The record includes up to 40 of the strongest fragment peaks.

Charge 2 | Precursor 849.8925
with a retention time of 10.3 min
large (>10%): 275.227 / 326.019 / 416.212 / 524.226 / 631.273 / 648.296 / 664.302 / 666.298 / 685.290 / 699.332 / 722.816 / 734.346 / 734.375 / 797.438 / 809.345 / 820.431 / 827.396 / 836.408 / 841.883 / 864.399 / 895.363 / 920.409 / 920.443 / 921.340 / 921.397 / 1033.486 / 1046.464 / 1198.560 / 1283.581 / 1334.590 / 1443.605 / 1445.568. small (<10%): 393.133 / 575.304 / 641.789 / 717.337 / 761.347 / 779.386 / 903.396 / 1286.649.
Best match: [Carbamidomethyl]-VVC[Carbamidomethyl]SYLGENALC[Carbamidomethyl]EK
Confidence in the match: 0.35
Fragment assignments: 666.298: b5, 717.337: y6-17, 734.346: y6, 761.347: b6-18, 779.386: b6, 836.408: b7, 903.396: y8-17, 920.409: y8, 1033.486: y9, 1283.581: y11, 1443.605: y12

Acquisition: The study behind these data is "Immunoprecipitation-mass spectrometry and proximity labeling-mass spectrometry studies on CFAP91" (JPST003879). Source species: Mus musculus. Experimental condition: method: nanoLC-MS/MS, timsTOF Pro. Digestion of the proteins employed trypsin.